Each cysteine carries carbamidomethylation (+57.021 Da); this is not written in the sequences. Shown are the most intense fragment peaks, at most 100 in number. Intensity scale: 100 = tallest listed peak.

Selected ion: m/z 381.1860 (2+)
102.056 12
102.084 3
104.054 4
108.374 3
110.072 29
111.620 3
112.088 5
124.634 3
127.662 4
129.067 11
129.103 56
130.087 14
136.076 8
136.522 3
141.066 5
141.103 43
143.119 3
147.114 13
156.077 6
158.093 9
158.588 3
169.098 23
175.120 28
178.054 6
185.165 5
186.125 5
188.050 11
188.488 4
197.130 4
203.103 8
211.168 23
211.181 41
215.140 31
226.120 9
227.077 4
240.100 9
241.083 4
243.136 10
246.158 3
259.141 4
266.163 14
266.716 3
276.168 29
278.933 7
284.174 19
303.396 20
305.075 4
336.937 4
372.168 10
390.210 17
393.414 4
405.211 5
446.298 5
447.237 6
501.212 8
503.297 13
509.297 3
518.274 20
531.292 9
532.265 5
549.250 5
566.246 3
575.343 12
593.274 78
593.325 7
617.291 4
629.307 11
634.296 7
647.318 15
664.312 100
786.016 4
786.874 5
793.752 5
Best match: PAGMETR
ID confidence: 99%
Elemental formula: C30H52N10O11S; Calculated monoisotopic mass: 760.3538 Da; Precursor mass error: +4.8 ppm; Bonds covered: 6 of 6; Organism: Drosophila melanogaster; Precursor neutral mass: 760.357 Da
Peak labels: [(102.056, "immonium E"), (104.054, "immonium M"), (112.088, "immonium R-NH3"), (141.103, "a2"), (158.093, "y1-NH3"), (169.098, "b2"), (175.120, "y1"), (226.120, "b3"), (259.141, "y2-NH3"), (276.168, "y2"), (405.211, "y3"), (593.274, "y5"), (664.312, "y6")]

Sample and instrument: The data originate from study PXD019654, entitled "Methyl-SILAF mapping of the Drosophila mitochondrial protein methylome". Sample species: Drosophila melanogaster. Proteins were digested with trypsin. Dissociation method: HCD.